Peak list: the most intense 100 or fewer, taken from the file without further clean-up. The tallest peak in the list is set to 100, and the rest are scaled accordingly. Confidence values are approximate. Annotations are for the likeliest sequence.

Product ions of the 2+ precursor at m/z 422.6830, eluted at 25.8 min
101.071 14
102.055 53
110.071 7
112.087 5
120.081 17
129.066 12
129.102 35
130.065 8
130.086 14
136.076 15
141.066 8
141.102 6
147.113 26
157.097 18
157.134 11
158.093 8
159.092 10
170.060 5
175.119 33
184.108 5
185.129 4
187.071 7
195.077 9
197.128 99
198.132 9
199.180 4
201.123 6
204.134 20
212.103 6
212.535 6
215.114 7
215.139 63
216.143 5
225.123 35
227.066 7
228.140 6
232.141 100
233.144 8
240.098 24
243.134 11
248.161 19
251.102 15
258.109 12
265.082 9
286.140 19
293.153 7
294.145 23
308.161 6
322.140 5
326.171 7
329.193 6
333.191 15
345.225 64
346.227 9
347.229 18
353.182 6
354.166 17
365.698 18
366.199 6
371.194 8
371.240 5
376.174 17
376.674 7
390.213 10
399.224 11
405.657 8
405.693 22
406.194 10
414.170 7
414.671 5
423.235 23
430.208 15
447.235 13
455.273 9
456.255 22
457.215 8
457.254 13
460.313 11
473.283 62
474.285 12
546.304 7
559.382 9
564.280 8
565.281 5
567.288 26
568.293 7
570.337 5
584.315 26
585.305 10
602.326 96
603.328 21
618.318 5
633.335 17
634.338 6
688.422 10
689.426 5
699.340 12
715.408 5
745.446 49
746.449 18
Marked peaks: 147.113 [y1], 204.134 [y2], 390.213 [y3], 227.066 [b2], 129.102 [y1-H2O], 130.086 [y1-NH3], 414.170 [p-NH3++], 101.071 [imm. Q], 159.092 [imm. W], 414.671 [p-NH3++ 13C]
Best hit: [Gln->pyro-Glu]-QDNNWGK 0.90
Modifications: cyclisation to pyroglutamate on the N-terminus | Mass error: +0.4 ppm | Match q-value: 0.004 | Protein match: Galectin-3 (Lgals3, P16110) | Protein positions: 191-197 | Precursor neutral mass: 843.351 Da | Residues whose order the peaks leave open: Q1-D2

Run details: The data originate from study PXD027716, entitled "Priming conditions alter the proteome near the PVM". Sample: Mus musculus. Experimental condition: strain: T. gondii ME49 expressing GFP and luciferase; material: bone marrow-derived dendritic cells; treatment: Toxoplasma gondii infection; time: 2 h post-infection. Proteolysis: trypsin. The peptide ions were fragmented by HCD; the mass spectrometer was Q Exactive HF.